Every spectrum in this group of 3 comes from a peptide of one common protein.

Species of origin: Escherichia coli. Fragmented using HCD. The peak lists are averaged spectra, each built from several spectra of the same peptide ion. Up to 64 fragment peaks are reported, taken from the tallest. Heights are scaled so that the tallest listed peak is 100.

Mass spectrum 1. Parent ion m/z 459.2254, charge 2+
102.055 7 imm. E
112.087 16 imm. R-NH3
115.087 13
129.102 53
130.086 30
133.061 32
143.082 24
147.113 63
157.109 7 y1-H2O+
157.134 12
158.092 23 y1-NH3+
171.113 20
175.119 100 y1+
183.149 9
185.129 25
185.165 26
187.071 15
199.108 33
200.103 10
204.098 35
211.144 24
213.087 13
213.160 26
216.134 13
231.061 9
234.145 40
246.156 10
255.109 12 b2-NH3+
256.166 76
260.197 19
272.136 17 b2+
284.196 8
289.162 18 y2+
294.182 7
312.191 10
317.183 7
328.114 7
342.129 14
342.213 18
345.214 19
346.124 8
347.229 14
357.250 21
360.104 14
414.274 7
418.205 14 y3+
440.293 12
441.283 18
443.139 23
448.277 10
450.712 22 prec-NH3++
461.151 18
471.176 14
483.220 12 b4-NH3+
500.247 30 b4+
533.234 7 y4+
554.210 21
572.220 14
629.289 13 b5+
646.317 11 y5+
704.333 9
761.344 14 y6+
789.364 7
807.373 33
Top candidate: RDIDENR
Match confidence: secure

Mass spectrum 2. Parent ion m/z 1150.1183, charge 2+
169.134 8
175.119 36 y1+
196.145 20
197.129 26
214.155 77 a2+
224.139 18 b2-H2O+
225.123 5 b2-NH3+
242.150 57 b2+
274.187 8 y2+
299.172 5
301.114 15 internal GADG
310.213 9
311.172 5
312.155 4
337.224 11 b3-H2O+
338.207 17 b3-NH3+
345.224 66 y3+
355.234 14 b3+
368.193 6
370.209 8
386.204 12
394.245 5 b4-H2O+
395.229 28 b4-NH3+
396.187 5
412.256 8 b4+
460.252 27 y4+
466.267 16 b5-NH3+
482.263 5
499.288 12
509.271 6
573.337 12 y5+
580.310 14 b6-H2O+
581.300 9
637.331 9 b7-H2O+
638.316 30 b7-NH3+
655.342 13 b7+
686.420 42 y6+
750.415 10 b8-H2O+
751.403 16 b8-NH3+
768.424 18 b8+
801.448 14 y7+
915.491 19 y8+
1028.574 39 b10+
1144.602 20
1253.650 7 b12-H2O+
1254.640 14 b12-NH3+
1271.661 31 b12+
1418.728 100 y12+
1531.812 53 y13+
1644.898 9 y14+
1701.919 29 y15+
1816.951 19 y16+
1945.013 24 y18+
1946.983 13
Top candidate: QIIGADGLIFQDLNDLIDAVR
Match confidence: secure

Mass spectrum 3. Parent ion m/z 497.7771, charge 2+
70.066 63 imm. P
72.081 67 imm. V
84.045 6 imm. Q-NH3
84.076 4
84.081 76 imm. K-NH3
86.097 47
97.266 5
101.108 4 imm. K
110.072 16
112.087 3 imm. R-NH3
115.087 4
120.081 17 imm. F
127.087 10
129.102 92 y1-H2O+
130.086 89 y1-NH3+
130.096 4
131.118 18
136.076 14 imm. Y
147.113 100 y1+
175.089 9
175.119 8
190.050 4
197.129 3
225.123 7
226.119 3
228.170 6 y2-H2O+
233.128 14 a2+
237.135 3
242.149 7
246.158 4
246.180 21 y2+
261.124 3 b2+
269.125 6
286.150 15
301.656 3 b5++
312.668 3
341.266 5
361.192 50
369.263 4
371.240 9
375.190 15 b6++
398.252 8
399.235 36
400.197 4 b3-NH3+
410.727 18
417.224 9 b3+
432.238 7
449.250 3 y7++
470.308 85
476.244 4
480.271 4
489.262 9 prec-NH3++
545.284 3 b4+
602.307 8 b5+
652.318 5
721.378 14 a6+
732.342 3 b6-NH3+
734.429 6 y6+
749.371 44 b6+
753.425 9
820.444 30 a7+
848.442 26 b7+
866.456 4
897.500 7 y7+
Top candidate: PYRQGFVK
Match confidence: secure

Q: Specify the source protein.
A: Amidophosphoribosyltransferase (purF, P0AG16).

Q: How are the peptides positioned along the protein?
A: RDIDENR (196-202), PYRQGFVK (320-327), QIIGADGLIFQDLNDLIDAVR (428-448).

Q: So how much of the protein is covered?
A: Residue count: 36 covered of 505 total (7%).